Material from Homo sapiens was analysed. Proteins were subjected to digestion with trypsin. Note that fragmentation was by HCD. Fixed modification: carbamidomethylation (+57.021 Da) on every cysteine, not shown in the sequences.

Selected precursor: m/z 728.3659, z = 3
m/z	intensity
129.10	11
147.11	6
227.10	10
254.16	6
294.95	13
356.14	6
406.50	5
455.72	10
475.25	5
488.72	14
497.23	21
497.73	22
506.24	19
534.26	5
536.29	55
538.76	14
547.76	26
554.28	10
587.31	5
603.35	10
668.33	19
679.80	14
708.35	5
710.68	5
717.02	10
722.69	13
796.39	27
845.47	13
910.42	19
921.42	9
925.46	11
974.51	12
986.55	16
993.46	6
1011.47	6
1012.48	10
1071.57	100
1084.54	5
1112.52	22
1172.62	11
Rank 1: RPNWNQNTTPEELKQAEK, very strong, 99%
Molecular formula: C93H147N29O32; Monoisotopic mass: 2182.0767 Da; Share of listed intensity explained: 77%; Bonds covered: 12 of 17; From protein: Large subunit GTPase 1 homolog (LSG1, Q9H089); Position in protein: 116-133; Neutral mass: 2182.076 Da
Interpreted peaks:
y9+: 1071.57
y9++: 536.29
b6+: 796.39
b9-H2O++: 547.76
b9+: 1112.52
b8-NH3++: 497.73
b8-H2O++: 497.23
b8++: 506.24
b5+: 668.33
b7+: 910.42
precursor-NH3+++: 722.69
y7+: 845.47
y8+: 974.51
y10+: 1172.62
y1-H2O+: 129.10
int(PE): 227.10
b7++: 455.72
y5+: 603.35
b4+: 554.28
b2+: 254.16
int(PEE): 356.14
b8+: 1011.47
y1+: 147.11
b8-H2O+: 993.46
y4+: 475.25